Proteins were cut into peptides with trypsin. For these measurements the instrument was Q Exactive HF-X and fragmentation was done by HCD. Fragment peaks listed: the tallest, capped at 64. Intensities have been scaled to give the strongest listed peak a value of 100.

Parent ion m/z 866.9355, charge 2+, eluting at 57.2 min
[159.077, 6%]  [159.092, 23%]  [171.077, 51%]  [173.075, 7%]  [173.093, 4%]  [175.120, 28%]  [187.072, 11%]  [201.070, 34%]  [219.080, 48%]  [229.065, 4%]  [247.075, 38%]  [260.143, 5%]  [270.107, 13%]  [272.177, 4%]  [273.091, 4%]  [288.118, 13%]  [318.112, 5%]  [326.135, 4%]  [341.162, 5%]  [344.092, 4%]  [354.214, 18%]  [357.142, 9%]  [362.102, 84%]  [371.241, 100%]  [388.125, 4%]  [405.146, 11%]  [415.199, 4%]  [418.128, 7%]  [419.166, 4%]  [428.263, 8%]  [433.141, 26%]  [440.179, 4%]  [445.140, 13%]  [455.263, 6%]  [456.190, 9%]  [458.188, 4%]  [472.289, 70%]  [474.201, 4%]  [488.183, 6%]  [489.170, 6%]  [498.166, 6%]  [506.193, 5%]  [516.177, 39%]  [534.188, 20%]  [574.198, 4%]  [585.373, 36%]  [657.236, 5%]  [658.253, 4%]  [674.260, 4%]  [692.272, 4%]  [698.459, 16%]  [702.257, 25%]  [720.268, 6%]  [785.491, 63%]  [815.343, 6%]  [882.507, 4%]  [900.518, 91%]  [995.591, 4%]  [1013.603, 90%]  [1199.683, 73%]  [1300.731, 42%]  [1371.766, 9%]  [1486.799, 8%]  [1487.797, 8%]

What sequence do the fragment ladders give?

The precursor ion (m/z 866.9355, charge 2+) has a neutral mass of 1731.856 Da.

From the C-terminus, the y series, with water plus one proton (19.018) as its origin:
y1 175.120: +156.102 = R
y3 371.241: +196.121 = a gap (could be P + V, in either order)
y4 472.289: +101.048 = T
y5 585.373: +113.084 = L/I
y6 698.459: +113.086 = L/I
y7 785.491: +87.032 = S
y8 900.518: +115.027 = D
y9 1013.603: +113.085 = L/I
y10 1199.683: +186.080 = W
y11 1300.731: +101.048 = T
y12 1371.766: +71.035 = A
y13 1486.799: +115.033 = D
Gap from the last y ion to MH+: 246.06 = a gap (could be D + M, in either order)

We read the b series from the N-terminus, starting from a proton (1.007):
b2 247.075: +246.068 = a gap (could be D + M, in either order)
b3 362.102: +115.027 = D
b4 433.141: +71.039 = A
b5 534.188: +101.047 = T
b6 720.268: +186.080 = W

These steps get as far as {246.068}DATWLDSLLT{196.121}R, leaving the gaps open. Any L could be I.

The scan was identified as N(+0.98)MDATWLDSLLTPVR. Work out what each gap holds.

246.068 Da is N(+0.98)M, whose residues add up to 246.067.
196.121 Da is PV, whose residues add up to 196.121.
Peptide mass: 1731.850 Da (calculated).

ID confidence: firm
Ions assigned:
159.077	internal DA-CO
159.092	imm. W
173.093	internal AT
175.120	y1+
187.072	internal DA
219.080	a2+
229.065	b2-H2O+
247.075	b2+
288.118	internal DAT
318.112	internal MDA
344.092	b3-H2O+
354.214	y3-NH3+
362.102	b3+
371.241	y3+
405.146	a4+
415.199	internal WLD
433.141	b4+
455.263	y4-NH3+
472.289	y4+
474.201	internal DATW
506.193	a5+
516.177	b5-H2O+
534.188	b5+
585.373	y5+
692.272	a6+
698.459	y6+
702.257	b6-H2O+
720.268	b6+
785.491	y7+
815.343	b7-H2O+
882.507	y8-H2O+
900.518	y8+
995.591	y9-H2O+
1013.603	y9+
1199.683	y10+
1300.731	y11+
1371.766	y12+
1486.799	y13+
1487.797	y13+ 13C